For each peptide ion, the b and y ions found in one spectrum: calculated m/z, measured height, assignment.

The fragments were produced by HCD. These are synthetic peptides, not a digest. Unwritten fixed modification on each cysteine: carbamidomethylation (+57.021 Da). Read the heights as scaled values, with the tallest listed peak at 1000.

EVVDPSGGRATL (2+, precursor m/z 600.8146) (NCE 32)
BEGIN PEAKS
> m/z 132.102 (I 8) <y1>
> m/z 229.118 (I 255) <b2>
> m/z 233.150 (I 8) <y2>
> m/z 328.187 (I 24) <b3>
> m/z 331.185 (I 5) <y7++>
> m/z 379.711 (I 341) <y8++>
> m/z 437.225 (I 38) <y9++>
> m/z 443.214 (I 30) <b4>
> m/z 460.288 (I 3) <y4>
> m/z 486.759 (I 2) <y10++>
> m/z 517.309 (I 19) <y5>
> m/z 540.266 (I 2) <b5>
> m/z 574.331 (I 92) <y6>
> m/z 661.363 (I 134) <y7>
> m/z 758.416 (I 1000) <y8>
> m/z 873.442 (I 250) <y9>
> m/z 897.442 (I 2) <b9>
> m/z 968.480 (I 3) <b10>
> m/z 972.511 (I 155) <y10>
> m/z 1071.579 (I 3) <y11>
END PEAKS

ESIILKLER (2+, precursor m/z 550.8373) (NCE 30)
BEGIN PEAKS
> m/z 175.119 (I 192) <y1>
> m/z 217.082 (I 190) <b2>
> m/z 304.162 (I 76) <y2>
> m/z 329.716 (I 29) <y5++>
> m/z 330.166 (I 251) <b3>
> m/z 386.258 (I 245) <y6++>
> m/z 417.246 (I 243) <y3>
> m/z 442.800 (I 229) <y7++>
> m/z 443.250 (I 106) <b4>
> m/z 486.316 (I 322) <y8++>
> m/z 545.341 (I 583) <y4>
> m/z 658.425 (I 1000) <y5>
> m/z 771.509 (I 801) <y6>
> m/z 884.593 (I 126) <y7>
> m/z 971.625 (I 29) <y8>
END PEAKS

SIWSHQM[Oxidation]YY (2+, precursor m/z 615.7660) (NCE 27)
BEGIN PEAKS
> m/z 182.081 (I 420) <y1>
> m/z 201.123 (I 449) <b2>
> m/z 345.145 (I 367) <y2>
> m/z 370.180 (I 17) <b6++>
> m/z 387.203 (I 38) <b3>
> m/z 443.697 (I 191) <b7++>
> m/z 474.235 (I 15) <b4>
> m/z 492.180 (I 38) <y3>
> m/z 515.708 (I 268) <y7++>
> m/z 525.229 (I 43) <b8++>
> m/z 572.250 (I 19) <y8++>
> m/z 611.294 (I 39) <b5>
> m/z 620.238 (I 61) <y4>
> m/z 739.352 (I 153) <b6>
> m/z 757.297 (I 186) <y5>
> m/z 844.329 (I 252) <y6>
> m/z 886.388 (I 570) <b7>
> m/z 1030.409 (I 1000) <y7>
> m/z 1049.451 (I 266) <b8>
END PEAKS

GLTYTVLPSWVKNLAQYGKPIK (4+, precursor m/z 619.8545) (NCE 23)
BEGIN PEAKS
> m/z 147.113 (I 21) <y1>
> m/z 171.113 (I 140) <b2>
> m/z 272.160 (I 157) <b3>
> m/z 435.224 (I 24) <b4>
> m/z 536.271 (I 37) <b5>
> m/z 542.366 (I 24) <y5>
> m/z 544.647 (I 13) <y14+++>
> m/z 576.998 (I 316) <y15+++>
> m/z 614.693 (I 375) <y16+++>
> m/z 630.377 (I 14) <y11++>
> m/z 635.340 (I 13) <b6>
> m/z 647.716 (I 286) <y17+++>
> m/z 679.911 (I 34) <y12++>
> m/z 681.398 (I 1000) <y18+++>
> m/z 705.429 (I 36) <y6>
> m/z 730.401 (I 59) <b13++>
> m/z 735.753 (I 639) <y19+++>
> m/z 769.435 (I 479) <y20+++>
> m/z 772.951 (I 18) <y13++>
> m/z 786.943 (I 87) <b14++>
> m/z 816.467 (I 73) <y14++>
> m/z 833.488 (I 19) <y7>
> m/z 864.993 (I 525) <y15++>
> m/z 921.535 (I 166) <y16++>
> m/z 971.070 (I 88) <y17++>
> m/z 1021.594 (I 135) <y18++>
END PEAKS

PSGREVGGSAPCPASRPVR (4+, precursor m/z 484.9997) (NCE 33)
BEGIN PEAKS
> m/z 175.119 (I 41) <y1>
> m/z 185.092 (I 24) <b2>
> m/z 186.124 (I 4) <y3++>
> m/z 264.132 (I 26) <b5++>
> m/z 307.690 (I 5) <y5++>
> m/z 313.666 (I 19) <b6++>
> m/z 342.177 (I 13) <b7++>
> m/z 347.187 (I 116) <y9+++>
> m/z 370.688 (I 12) <b8++>
> m/z 370.866 (I 15) <y10+++>
> m/z 371.240 (I 10) <y3>
> m/z 391.735 (I 85) <y7++>
> m/z 414.204 (I 46) <b9++>
> m/z 449.723 (I 45) <b10++>
> m/z 471.751 (I 50) <y8++>
> m/z 520.277 (I 446) <y9++>
> m/z 527.257 (I 16) <b5>
> m/z 555.795 (I 42) <y10++>
> m/z 578.264 (I 7) <b12++>
> m/z 584.969 (I 192) <y17+++>
> m/z 599.311 (I 50) <y11++>
> m/z 613.980 (I 1000) <y18+++>
> m/z 626.326 (I 16) <b6>
> m/z 627.822 (I 44) <y12++>
> m/z 656.333 (I 99) <y13++>
> m/z 662.309 (I 8) <b14++>
> m/z 683.347 (I 9) <b7>
> m/z 705.867 (I 16) <y14++>
> m/z 740.369 (I 15) <b8>
> m/z 770.388 (I 11) <y15++>
> m/z 782.463 (I 8) <y7>
> m/z 827.401 (I 25) <b9>
> m/z 898.438 (I 26) <b10>
END PEAKS

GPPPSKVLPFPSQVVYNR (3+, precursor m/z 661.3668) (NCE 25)
BEGIN PEAKS
> m/z 155.081 (I 311) <b2>
> m/z 175.119 (I 24) <y1>
> m/z 252.134 (I 89) <b3>
> m/z 289.162 (I 25) <y2>
> m/z 332.195 (I 18) <b7++>
> m/z 349.187 (I 12) <b4>
> m/z 388.737 (I 47) <b8++>
> m/z 389.714 (I 15) <y6++>
> m/z 437.263 (I 148) <b9++>
> m/z 452.225 (I 127) <y3>
> m/z 481.756 (I 791) <y8++>
> m/z 510.797 (I 106) <b10++>
> m/z 551.294 (I 258) <y4>
> m/z 559.324 (I 50) <b11++>
> m/z 564.314 (I 14) <b6>
> m/z 602.840 (I 33) <b12++>
> m/z 603.817 (I 127) <y10++>
> m/z 650.362 (I 214) <y5>
> m/z 660.359 (I 29) <y11++>
> m/z 663.382 (I 47) <b7>
> m/z 666.869 (I 45) <b13++>
> m/z 716.403 (I 60) <b14++>
> m/z 765.938 (I 16) <b15++>
> m/z 776.466 (I 219) <b8>
> m/z 778.421 (I 133) <y6>
> m/z 817.457 (I 16) <y14++>
> m/z 865.453 (I 166) <y7>
> m/z 865.983 (I 230) <y15++>
> m/z 914.509 (I 1000) <y16++>
> m/z 962.505 (I 473) <y8>
> m/z 1020.588 (I 440) <b10>
> m/z 1109.574 (I 42) <y9>
> m/z 1204.672 (I 17) <b12>
> m/z 1206.627 (I 100) <y10>
> m/z 1319.711 (I 15) <y11>
END PEAKS

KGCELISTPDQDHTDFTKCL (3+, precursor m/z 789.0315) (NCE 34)
BEGIN PEAKS
> m/z 132.102 (I 59) <y1>
> m/z 186.124 (I 83) <b2>
> m/z 292.133 (I 1000) <y2>
> m/z 346.154 (I 115) <b3>
> m/z 394.702 (I 15) <b7++>
> m/z 420.228 (I 159) <y3>
> m/z 475.197 (I 154) <b4>
> m/z 511.242 (I 30) <y8++>
> m/z 521.275 (I 46) <y4>
> m/z 588.281 (I 369) <b5>
> m/z 668.344 (I 38) <y5>
> m/z 701.365 (I 309) <b6>
> m/z 738.825 (I 69) <y12++>
> m/z 741.338 (I 67) <b13++>
> m/z 783.371 (I 71) <y6>
> m/z 788.397 (I 97) <b7>
> m/z 791.862 (I 36) <b14++>
> m/z 832.865 (I 23) <y14++>
> m/z 849.375 (I 179) <b15++>
> m/z 884.418 (I 36) <y7>
> m/z 889.445 (I 167) <b8>
> m/z 922.910 (I 50) <b16++>
> m/z 973.433 (I 54) <b17++>
> m/z 1021.477 (I 43) <y8>
> m/z 1037.481 (I 35) <b18++>
> m/z 1101.525 (I 71) <b10>
> m/z 1136.504 (I 20) <y9>
> m/z 1229.583 (I 14) <b11>
> m/z 1344.610 (I 51) <b12>
> m/z 1476.642 (I 13) <y12>
END PEAKS

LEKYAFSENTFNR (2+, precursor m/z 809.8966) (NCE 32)
BEGIN PEAKS
> m/z 175.119 (I 123) <y1>
> m/z 243.134 (I 162) <b2>
> m/z 371.229 (I 79) <b3>
> m/z 436.230 (I 56) <y3>
> m/z 534.292 (I 321) <b4>
> m/z 537.278 (I 81) <y4>
> m/z 605.329 (I 114) <b5>
> m/z 651.321 (I 197) <y5>
> m/z 688.833 (I 317) <y11++>
> m/z 752.398 (I 64) <b6>
> m/z 753.355 (I 31) <y12++>
> m/z 780.363 (I 176) <y6>
> m/z 867.396 (I 566) <y7>
> m/z 1014.464 (I 823) <y8>
> m/z 1085.501 (I 1000) <y9>
> m/z 1248.564 (I 991) <y10>
> m/z 1376.659 (I 146) <y11>
END PEAKS

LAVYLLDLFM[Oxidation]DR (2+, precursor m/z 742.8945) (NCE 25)
BEGIN PEAKS
> m/z 175.119 (I 169) <y1>
> m/z 185.128 (I 433) <b2>
> m/z 284.197 (I 594) <b3>
> m/z 447.260 (I 291) <b4>
> m/z 560.344 (I 485) <b5>
> m/z 584.250 (I 360) <y4>
> m/z 673.428 (I 338) <b6>
> m/z 697.334 (I 232) <y5>
> m/z 788.455 (I 314) <b7>
> m/z 812.361 (I 1000) <y6>
> m/z 925.445 (I 982) <y7>
> m/z 1038.529 (I 474) <y8>
> m/z 1201.592 (I 630) <y9>
> m/z 1300.661 (I 244) <y10>
END PEAKS

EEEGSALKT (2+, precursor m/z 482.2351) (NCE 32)
BEGIN PEAKS
> m/z 120.066 (I 356) <y1>
> m/z 248.160 (I 1000) <y2>
> m/z 259.092 (I 262) <b2>
> m/z 260.160 (I 29) <y5++>
> m/z 361.245 (I 265) <y3>
> m/z 388.135 (I 16) <b3>
> m/z 432.282 (I 251) <y4>
> m/z 519.314 (I 197) <y5>
> m/z 532.189 (I 17) <b5>
> m/z 576.335 (I 638) <y6>
> m/z 603.226 (I 24) <b6>
> m/z 705.378 (I 464) <y7>
> m/z 834.420 (I 109) <y8>
> m/z 844.405 (I 16) <b8>
END PEAKS

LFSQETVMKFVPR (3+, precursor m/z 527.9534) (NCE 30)
BEGIN PEAKS
> m/z 175.119 (I 15) <y1>
> m/z 261.160 (I 104) <b2>
> m/z 272.172 (I 89) <y2>
> m/z 323.705 (I 5) <y5++>
> m/z 348.192 (I 8) <b3>
> m/z 371.240 (I 54) <y3>
> m/z 389.226 (I 18) <y6++>
> m/z 438.760 (I 10) <y7++>
> m/z 489.284 (I 55) <y8++>
> m/z 518.309 (I 125) <y4>
> m/z 553.805 (I 87) <y9++>
> m/z 617.834 (I 82) <y10++>
> m/z 646.404 (I 99) <y5>
> m/z 661.350 (I 1000) <y11++>
> m/z 734.884 (I 343) <y12++>
> m/z 777.444 (I 157) <y6>
> m/z 876.512 (I 80) <y7>
> m/z 977.560 (I 97) <y8>
> m/z 1106.603 (I 99) <y9>
> m/z 1234.661 (I 3) <y10>
END PEAKS

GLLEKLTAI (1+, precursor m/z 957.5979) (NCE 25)
BEGIN PEAKS
> m/z 284.197 (I 114) <b3>
> m/z 413.239 (I 214) <b4>
> m/z 541.334 (I 181) <b5>
> m/z 545.366 (I 167) <y5>
> m/z 654.419 (I 728) <b6>
> m/z 755.466 (I 727) <b7>
> m/z 826.503 (I 1000) <b8>
END PEAKS

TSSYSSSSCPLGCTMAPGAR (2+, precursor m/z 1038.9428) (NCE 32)
BEGIN PEAKS
> m/z 175.119 (I 158) <y1>
> m/z 189.087 (I 80) <b2>
> m/z 276.119 (I 56) <b3>
> m/z 303.178 (I 39) <y3>
> m/z 400.230 (I 1000) <y4>
> m/z 471.267 (I 280) <y5>
> m/z 526.214 (I 36) <b5>
> m/z 565.776 (I 25) <y11++>
> m/z 602.308 (I 83) <y6>
> m/z 703.356 (I 196) <y7>
> m/z 863.386 (I 121) <y8>
> m/z 920.408 (I 407) <y9>
> m/z 1033.492 (I 41) <y10>
> m/z 1130.545 (I 854) <y11>
> m/z 1290.575 (I 191) <y12>
> m/z 1377.607 (I 159) <y13>
> m/z 1464.639 (I 133) <y14>
> m/z 1551.671 (I 76) <y15>
> m/z 1638.703 (I 91) <y16>
END PEAKS